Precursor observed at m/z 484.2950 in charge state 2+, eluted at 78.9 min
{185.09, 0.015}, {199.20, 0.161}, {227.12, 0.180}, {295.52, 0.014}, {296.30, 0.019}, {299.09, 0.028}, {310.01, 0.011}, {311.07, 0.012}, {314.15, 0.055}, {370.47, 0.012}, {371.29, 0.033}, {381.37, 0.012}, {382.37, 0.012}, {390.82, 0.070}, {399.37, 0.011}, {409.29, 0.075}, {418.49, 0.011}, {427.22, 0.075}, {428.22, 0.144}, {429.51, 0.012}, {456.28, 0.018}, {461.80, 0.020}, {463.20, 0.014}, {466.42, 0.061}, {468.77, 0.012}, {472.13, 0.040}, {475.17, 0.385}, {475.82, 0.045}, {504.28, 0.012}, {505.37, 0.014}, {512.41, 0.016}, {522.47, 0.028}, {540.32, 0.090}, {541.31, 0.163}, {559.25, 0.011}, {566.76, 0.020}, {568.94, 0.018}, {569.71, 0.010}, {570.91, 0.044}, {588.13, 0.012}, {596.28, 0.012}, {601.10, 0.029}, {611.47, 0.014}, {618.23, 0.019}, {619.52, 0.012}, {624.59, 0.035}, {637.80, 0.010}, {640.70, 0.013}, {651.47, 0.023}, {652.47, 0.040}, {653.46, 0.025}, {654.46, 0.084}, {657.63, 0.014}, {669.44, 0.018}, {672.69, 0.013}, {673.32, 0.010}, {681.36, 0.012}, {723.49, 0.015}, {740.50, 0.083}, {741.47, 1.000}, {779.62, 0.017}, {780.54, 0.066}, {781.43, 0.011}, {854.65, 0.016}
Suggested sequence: GIGSLLLER(+10)
Posterior probability: 99%
PTMs: a heavy SILAC label on R9 | Elemental formula: C36[13C]6H76N8[15N]4O13 | Error: +1.8 ppm | Intensity explained: 34% | Backbone bonds with an ion: 4 of 8
Fragment annotation: 314.15 [y2], 409.29 [y3-H2O], 427.22 [y3], 428.22 [b5], 475.17 [p-H2O(2+)], 540.32 [y4], 541.31 [b6], 654.46 [b7], 740.50 [y6], 780.54 [y7-NH3], 781.43 [y7-NH3+i]

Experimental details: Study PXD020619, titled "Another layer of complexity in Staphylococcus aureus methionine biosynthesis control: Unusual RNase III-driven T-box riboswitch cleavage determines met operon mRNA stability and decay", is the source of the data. Origin (species): Staphylococcus aureus subsp. aureus str. Newman. Proteins were cut into peptides with trypsin. The technique used to fragment the peptides was CID. Low-resolution MS/MS; allow 0.5 m/z on fragment masses.